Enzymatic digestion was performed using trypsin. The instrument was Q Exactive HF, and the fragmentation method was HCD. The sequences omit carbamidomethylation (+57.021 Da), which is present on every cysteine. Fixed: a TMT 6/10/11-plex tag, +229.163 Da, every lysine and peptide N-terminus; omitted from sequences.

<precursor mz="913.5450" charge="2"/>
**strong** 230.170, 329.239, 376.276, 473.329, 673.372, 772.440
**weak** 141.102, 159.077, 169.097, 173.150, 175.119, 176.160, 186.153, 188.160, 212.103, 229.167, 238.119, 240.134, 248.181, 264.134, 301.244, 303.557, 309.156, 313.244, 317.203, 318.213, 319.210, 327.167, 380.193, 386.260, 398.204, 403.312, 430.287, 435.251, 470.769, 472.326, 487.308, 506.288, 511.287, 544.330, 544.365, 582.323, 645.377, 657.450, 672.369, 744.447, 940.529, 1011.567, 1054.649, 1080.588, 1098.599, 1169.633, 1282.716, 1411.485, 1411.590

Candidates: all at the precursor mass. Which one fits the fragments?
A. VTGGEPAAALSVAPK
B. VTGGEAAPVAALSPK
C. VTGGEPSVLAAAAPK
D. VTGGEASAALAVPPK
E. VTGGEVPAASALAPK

Answer: E
A count of matched b and y ions gives 9 for A, 8 for B, 9 for C, 7 for D and 16 for E.

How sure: 99%
Peak labels: int(PA-CO) = 141.10 | int(TG) = 159.08 | int(PA) = 169.10 | tag ion = 230.17 | int(PAA) = 240.13 | a1 = 301.24 | int(PAAS) = 327.17 | b1 = 329.24 | y1 = 376.28 | int(PAASA) = 398.20 | b2 = 430.29 | y2 = 473.33 | b3 = 487.31 | int(PAASAL) = 511.29 | b4 = 544.33 | y3 = 544.37 | a5 = 645.38 | y4 = 657.45 | b5 = 673.37 | a6 = 744.45 | b6 = 772.44 | b8 = 940.53 | b9 = 1011.57 | y9 = 1054.65 | b10-H2O = 1080.59 | b10 = 1098.60 | b11 = 1169.63 | b12 = 1282.72